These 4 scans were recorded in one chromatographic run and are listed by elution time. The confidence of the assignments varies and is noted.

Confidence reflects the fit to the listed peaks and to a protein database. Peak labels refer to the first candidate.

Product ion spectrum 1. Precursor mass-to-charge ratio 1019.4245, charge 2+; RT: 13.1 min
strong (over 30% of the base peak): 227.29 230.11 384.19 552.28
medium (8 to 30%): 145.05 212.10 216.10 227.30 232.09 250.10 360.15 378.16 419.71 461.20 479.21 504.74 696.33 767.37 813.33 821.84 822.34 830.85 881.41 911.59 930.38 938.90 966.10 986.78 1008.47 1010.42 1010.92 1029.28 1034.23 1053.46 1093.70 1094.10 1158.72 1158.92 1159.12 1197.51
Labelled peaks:
- 384.19: b4
- 552.28: b6
- 479.21: y5
- 1053.46: b12
- 378.16: y4
- 360.15: y4-H2O
- 1010.92: parent-H2O²⁺ iso1
- 767.37: b9
- 881.41: b10
- 216.10: internal-ASG
- 1197.51: b14
- 461.20: y5-H2O
- 232.09: y3-H2O
- 696.33: b8
- 1010.42: parent-H2O²⁺
- 250.10: y3
ID: APNTPASGANGDGSM(ox)SQTQSGS - 0.90
Elemental formula: C77H124N26O37S | Theoretical neutral mass: 2036.8341 Da | Precursor mass error: +0.2 ppm | Protein: Protease 1 (P15636) | Protein positions: 287-308 | Protein's organism: Achromobacter lyticus | Termini: one end was not made by the enzyme

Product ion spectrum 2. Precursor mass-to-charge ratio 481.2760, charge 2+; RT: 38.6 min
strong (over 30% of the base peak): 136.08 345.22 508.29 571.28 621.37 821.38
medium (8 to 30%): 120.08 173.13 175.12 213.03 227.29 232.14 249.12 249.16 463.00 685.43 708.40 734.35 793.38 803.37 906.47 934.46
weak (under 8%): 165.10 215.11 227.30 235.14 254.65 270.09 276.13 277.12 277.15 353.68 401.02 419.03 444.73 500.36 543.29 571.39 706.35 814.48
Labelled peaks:
- 120.08: imm. F
- 685.43: y6
- 175.12: y1
- 249.12: a2
- 571.39: y5
- 500.36: y4
- 277.12: b2
- 814.48: y7
ID: FQ(deam)NALLVR - 0.45 / FQ(deam)NALIVR - 0.45
Leucine and isoleucine cannot be told apart here.

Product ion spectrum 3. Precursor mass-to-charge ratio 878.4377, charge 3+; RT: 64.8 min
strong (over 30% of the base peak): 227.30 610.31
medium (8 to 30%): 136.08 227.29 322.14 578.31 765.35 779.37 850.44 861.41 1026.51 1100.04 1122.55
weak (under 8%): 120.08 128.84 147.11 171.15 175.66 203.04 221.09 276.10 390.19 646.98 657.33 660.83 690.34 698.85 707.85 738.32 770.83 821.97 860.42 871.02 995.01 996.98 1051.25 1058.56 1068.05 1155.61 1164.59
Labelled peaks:
- 610.31: y11²⁺
- 1100.04: y19²⁺
- 1122.55: y10
- 1026.51: y18²⁺
- 136.08: imm. Y
- 322.14: b3
- 698.85: b12-H2O²⁺
- 1068.05: y19-CH4SO²⁺
- 120.08: imm. F
- 657.33: b11²⁺
- 147.11: y1
- 221.09: b2
- 660.83: y12²⁺
- 707.85: b12²⁺
ID: YGTLFTM(ox)DRVLTPPMGTVM(diox)DVLK - 0.25 / YGTLFTM(ox)DRVLTPPM(diox)GTVMDVLK - 0.15
Localization is not certain.

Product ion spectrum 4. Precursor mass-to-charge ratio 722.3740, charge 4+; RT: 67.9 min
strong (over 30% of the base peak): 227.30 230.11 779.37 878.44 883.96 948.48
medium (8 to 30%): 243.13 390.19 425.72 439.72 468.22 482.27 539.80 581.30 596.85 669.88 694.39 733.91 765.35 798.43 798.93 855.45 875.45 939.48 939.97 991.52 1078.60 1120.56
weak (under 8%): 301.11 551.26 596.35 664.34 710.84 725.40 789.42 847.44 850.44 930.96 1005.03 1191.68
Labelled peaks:
- 878.44: b8
- 230.11: y2
- 779.37: b7
- 883.96: y16²⁺
- 948.48: y17²⁺
- 991.52: b9
- 669.88: y12²⁺
- 733.91: y13²⁺
- 875.45: y16-NH3²⁺
- 939.97: y17-NH3²⁺
- 439.72: b8²⁺
- 798.93: y14²⁺ iso1
- 855.45: y15²⁺
- 390.19: b7²⁺
- 798.43: y14²⁺
- 694.39: y6
- 1120.56: b10
- 1078.60: y10
- 243.13: internal-LE
- 581.30: y5
- 468.22: y4
- 539.80: y10²⁺
- 939.48: y17-H2O²⁺
- 1005.03: y18²⁺
- 301.11: internal-EGN
- 725.40: y13-NH3²⁺
- 596.35: y11²⁺
- 789.42: y14-H2O²⁺
- 664.34: b6
- 551.26: b5
- 710.84: b13²⁺
- 850.44: a8
- 1191.68: y11
ID: LGEHNIDVLEGNEQFINAAKIITHPN - 0.99
Elemental formula: C127H200N36O41 | Theoretical neutral mass: 2885.4672 Da | Precursor mass error: -0.1 ppm | Protein: Trypsin (P00761) | Protein positions: 58-83 | Protein's organism: Sus scrofa | Termini: one end was not made by the enzyme

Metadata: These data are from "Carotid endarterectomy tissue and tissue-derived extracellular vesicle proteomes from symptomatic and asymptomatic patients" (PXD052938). Origin (species): Homo sapiens. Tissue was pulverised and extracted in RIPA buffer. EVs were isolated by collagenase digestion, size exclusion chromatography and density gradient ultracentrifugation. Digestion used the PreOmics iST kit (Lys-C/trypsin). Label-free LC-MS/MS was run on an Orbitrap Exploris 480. Digestion: trypsin. MS/MS on Orbitrap Exploris 480, fragmentation by HCD.